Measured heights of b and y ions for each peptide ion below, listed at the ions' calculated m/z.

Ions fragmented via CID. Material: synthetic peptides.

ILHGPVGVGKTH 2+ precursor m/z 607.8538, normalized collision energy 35
227.175	20	b2
257.124	50	y2
299.669	10	y6++
364.234	180	b3
385.219	20	y3
397.730	10	y8++
421.256	70	b4
426.240	60	y9++
442.241	70	y4
479.795	10	b10++
494.770	999	y10++
518.309	30	b5
530.319	70	b11++
541.309	40	y5
551.312	140	y11++
598.331	420	y6
617.377	40	b6
674.398	20	b7
697.399	20	y7
773.467	70	b8
794.452	160	y8
830.488	30	b9
851.473	320	y9
958.583	100	b10
988.532	60	y10
1059.631	110	b11

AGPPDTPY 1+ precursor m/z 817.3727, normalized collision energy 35
323.171	10	b4
380.182	30	y3
438.198	20	b5
495.209	10	y4
539.246	679	b6
592.261	20	y5
636.299	70	b7
689.314	999	y6
746.336	10	y7

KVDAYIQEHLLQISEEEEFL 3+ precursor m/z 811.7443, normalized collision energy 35
279.170	40	y2
599.317	10	b10++
655.859	70	b11++
666.298	20	y5
690.382	20	b6
719.888	140	b12++
743.875	20	y12++
776.430	360	b13++
795.341	20	y6
819.946	20	b14++
882.373	70	y7
884.467	60	b15++
928.967	10	y15++
948.989	130	b16++
995.457	30	y8
1013.510	160	b17++
1078.031	999	b18++
1103.531	30	y18++
1123.515	20	y9
1151.566	280	b19++
1153.065	70	y19++

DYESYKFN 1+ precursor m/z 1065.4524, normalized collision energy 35
408.140	120	b3
495.172	40	b4
571.287	50	y4
658.235	210	b5
786.330	70	b6
787.362	50	y6
933.399	999	b7
950.425	230	y7

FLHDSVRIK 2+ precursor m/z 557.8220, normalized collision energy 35
260.197	10	y2
261.160	20	b2
398.219	110	b3
416.298	40	y3
427.746	999	y7++
484.288	60	y8++
484.769	80	b8++
513.246	120	b4
515.366	50	y4
600.278	20	b5
602.398	190	y5
699.346	50	b6
717.425	310	y6
854.484	150	y7
855.447	80	b7
968.531	40	b8

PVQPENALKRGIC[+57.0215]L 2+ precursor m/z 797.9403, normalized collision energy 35
292.133	40	y2
325.187	260	b3
422.240	20	b4
462.238	20	y4
465.781	10	y8++
522.803	50	y9++
551.282	60	b5
567.325	20	b10++
587.324	30	y10++
595.836	40	b11++
618.339	150	y5
635.850	330	y11++
652.378	190	b12++
665.325	70	b6
699.880	210	y12++
732.393	350	b13++
736.362	70	b7
746.434	140	y6
749.414	200	y13++
849.446	30	b8
859.518	90	y7
930.555	90	y8
977.541	50	b9
1044.598	120	y9
1133.643	40	b10
1173.641	40	y10
1270.694	999	y11
1303.748	60	b12
1398.752	60	y12

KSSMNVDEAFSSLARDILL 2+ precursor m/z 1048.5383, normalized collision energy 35
548.250	20	b5
629.398	80	y5
647.318	70	b6
698.824	10	b13++
700.435	100	y6
725.383	10	y13++
734.343	10	b14++
762.345	300	b7
774.917	10	y14++
812.393	90	b15++
813.519	90	y7
831.938	20	y15++
869.907	549	b16++
891.388	90	b8
897.459	20	y16++
900.551	140	y8
926.449	509	b17++
940.975	20	y17++
962.425	80	b9
982.991	999	b18++
984.491	60	y18++
987.583	260	y9
1109.493	80	b10
1134.652	220	y10
1196.525	40	b11
1205.689	250	y11
1283.557	20	b12
1334.731	410	y12
1396.641	40	b13
1449.758	260	y13
1467.678	30	b14
1548.827	70	y14
1623.780	10	b15
1662.870	80	y15
1793.910	30	y16
1880.942	40	y17
1967.974	40	y18

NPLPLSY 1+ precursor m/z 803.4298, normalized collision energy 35
269.113	40	y2
325.187	150	b3
422.240	20	b4
479.250	999	y4
535.324	110	b5
592.334	310	y5
622.356	569	b6
689.387	120	y6

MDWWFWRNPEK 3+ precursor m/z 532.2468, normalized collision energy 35
244.129	30	y4++
247.075	80	b2
373.208	20	y3
415.219	50	y6++
433.154	40	b3
487.251	30	y4
488.754	90	y7++
581.793	120	y8++
619.233	20	b4
674.833	959	y9++
724.814	20	b10++
732.346	999	y10++

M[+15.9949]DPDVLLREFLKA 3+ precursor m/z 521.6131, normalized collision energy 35
263.070	78	b2
438.769	39	y7++
475.149	26	b4
478.302	65	y4
495.311	104	y8++
544.845	39	y9++
602.358	52	y10++
607.345	26	y5
616.803	26	b10++
650.885	999	y11++
673.345	39	b11++
708.398	104	y12++
737.392	26	b12++

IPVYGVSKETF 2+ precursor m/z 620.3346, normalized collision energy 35
211.144	70	b2
267.134	90	y2
310.213	110	b3
465.732	10	y8++
473.276	150	b4
487.271	40	b9++
515.266	50	y9++
524.271	130	y4
530.297	40	b5
537.795	400	b10++
563.793	999	y10++
611.304	460	y5
629.366	100	b6
710.372	80	y6
716.398	50	b7
767.393	440	y7
844.493	70	b8
930.457	519	y8
973.535	130	b9
1029.525	230	y9
1074.583	110	b10
1126.578	110	y10

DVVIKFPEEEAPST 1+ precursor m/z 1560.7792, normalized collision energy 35
504.230	34	y5
555.350	69	b5
633.273	103	y6
702.419	896	b6
799.471	103	b7
859.368	999	y8
928.514	207	b8
1006.436	723	y9
1057.556	103	b9
1134.531	586	y10
1186.599	241	b10
1247.615	207	y11
1257.636	964	b11
1346.684	103	y12
1445.752	138	y13

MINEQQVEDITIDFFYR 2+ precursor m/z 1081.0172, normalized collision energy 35
338.182	60	y2
359.175	20	b3
485.251	190	y3
488.217	30	b4
616.276	60	b5
632.319	300	y4
744.334	80	b6
747.346	999	y5
843.403	160	b7
860.430	250	y6
958.955	40	y15++
961.478	799	y7
972.445	70	b8
1015.497	10	y16++
1074.562	80	y8
1087.472	40	b9
1189.589	200	y9
1200.557	320	b10
1301.604	160	b11
1318.631	400	y10
1414.688	170	b12
1417.700	200	y11
1529.715	100	b13
1545.758	120	y12
1673.817	50	y13
1676.784	50	b14
1802.859	20	y14
1823.852	30	b15
1986.915	20	b16

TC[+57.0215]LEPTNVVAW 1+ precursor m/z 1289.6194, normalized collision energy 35
504.212	40	b4
601.265	20	b5
702.313	50	b6
786.414	440	y7
816.356	70	b7
915.424	589	b8
1014.492	679	b9
1028.541	50	y9
1085.530	999	b10